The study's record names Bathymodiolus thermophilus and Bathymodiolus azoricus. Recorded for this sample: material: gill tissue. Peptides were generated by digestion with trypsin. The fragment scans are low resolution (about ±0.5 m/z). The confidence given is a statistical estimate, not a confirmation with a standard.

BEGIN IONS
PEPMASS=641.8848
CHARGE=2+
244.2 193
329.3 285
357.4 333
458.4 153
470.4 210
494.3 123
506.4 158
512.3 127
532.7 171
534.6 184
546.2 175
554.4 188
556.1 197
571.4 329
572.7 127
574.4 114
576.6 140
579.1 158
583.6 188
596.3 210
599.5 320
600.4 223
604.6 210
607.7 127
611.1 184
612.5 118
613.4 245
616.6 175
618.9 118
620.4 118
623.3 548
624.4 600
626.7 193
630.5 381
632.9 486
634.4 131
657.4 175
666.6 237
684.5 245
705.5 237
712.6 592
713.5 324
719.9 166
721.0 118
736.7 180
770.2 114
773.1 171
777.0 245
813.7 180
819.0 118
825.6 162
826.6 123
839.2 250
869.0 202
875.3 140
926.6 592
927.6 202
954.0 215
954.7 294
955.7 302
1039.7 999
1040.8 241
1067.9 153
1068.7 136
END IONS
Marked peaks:
y2 +PK 244.2
y3 +L 357.4
y4 +L 470.4
y5 +E 599.5
y6 +I 712.6
y7 +I 825.6
y8 +E 954.7
y9 +I 1067.9
y9++ 534.6
b4 329.3
b5 +E 458.4
b6 +I 571.4
b7 +I 684.5
b8 +E 813.7
b9 +L 926.6
b10 +L 1039.7
b7-H2O 666.6
p-H2O++ 632.9
y6 iso1 713.5
b9 iso1 927.6
b10 iso1 1040.8
First choice: SGAIEIIELLPK - very strong
Mods: none | Chemical formula: C59H103N13O18 | Calculated monoisotopic mass: 1281.7544 Da | Bond coverage: 8 of 11 | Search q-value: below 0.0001 | Observed mass: 1281.755 Da